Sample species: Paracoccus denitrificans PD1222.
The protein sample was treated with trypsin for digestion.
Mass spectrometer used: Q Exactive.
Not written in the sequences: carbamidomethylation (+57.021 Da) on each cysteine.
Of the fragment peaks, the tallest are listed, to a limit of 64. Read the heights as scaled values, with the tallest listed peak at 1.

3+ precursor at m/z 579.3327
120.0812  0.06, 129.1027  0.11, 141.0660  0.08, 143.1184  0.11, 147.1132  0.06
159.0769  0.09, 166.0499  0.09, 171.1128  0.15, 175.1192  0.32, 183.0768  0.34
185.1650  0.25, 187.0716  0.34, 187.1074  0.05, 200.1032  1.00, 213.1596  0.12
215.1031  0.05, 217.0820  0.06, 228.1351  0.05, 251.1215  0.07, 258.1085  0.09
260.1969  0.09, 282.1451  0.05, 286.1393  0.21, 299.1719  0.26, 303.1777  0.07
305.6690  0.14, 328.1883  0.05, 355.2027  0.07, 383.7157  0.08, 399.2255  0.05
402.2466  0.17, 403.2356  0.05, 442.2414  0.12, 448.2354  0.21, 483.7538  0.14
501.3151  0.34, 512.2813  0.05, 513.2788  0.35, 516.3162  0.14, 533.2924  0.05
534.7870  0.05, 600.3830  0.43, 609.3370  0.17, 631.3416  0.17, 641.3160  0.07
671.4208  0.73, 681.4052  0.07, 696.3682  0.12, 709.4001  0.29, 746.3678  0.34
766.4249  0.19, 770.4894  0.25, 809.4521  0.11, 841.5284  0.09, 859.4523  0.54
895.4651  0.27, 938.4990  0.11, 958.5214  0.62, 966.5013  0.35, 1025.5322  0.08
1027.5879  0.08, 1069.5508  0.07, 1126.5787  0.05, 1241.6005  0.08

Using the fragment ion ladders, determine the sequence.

Precursor: m/z 579.3327; charge: 3+; neutral mass: 1734.976 Da.

Reading from the C-terminal end, the y series starts at water plus a proton (19.018):
y1 175.1192: +156.1014 = R
y2 303.1777: +128.0585 = Q
y3 402.2466: +99.0689 = V
y4 501.3151: +99.0685 = V
y5 600.3830: +99.0679 = V
y6 671.4208: +71.0378 = A
y7 770.4894: +99.0686 = V
y8 841.5284: +71.0390 = A
y ion 1027.5879: +186.0595 = perhaps W, or A + D, or E + G (order unknown)
From the last y ion up to MH+: 708.40 = a gap that this step does not resolve

Take a proton (1.007) as the start and read the b series from the N-terminus:
b ion 442.2414: +441.2341 = a gap that this step does not resolve
b ion 513.2788: +71.0374 = A
b ion 709.4001: +196.1213 = perhaps P + V (order unknown)
b ion 766.4249: +57.0248 = G
b ion 895.4651: +129.0402 = E
b ion 966.5013: +71.0362 = A

What the steps support is [441.2341]A[196.1213]GEAVAVVVQR; they leave the rest open.

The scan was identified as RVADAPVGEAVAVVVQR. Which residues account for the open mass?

The gap of 441.2341 is RVAD, calculated 441.234.
The gap of 196.1213 is PV, calculated 196.121.
Its calculated mass is 1734.974 Da, and the precursor gives 1734.976.

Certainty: high, 99%
Fragment assignments:
175.12  y1
303.18  y2
402.25  y3
501.32  y4
600.38  y5
671.42  y6
770.49  y7
841.53  y8
1027.59  y10
442.24  b4
513.28  b5
305.67  b6(2+)
709.40  b7
355.20  b7(2+)
766.42  b8
383.72  b8(2+)
895.47  b9
448.24  b9(2+)
966.50  b10
483.75  b10(2+)
533.29  b11(2+)
609.34  b13-H2O(2+)
681.41  a7
143.12  internal VA-CO
171.11  internal VA
228.14  internal VQ
258.11  internal ADA
Further peaks fit a co-eluting peptide: ADVLVDTSELSPHDLK (3+, m/z 580.30): y1 147.11, b2 187.07, y2 260.20, b3 286.14, b4 399.23, y4 512.28, y6 696.37, y7 809.45, y8 938.50, y9 1025.53, y10 1126.58, y11 1241.60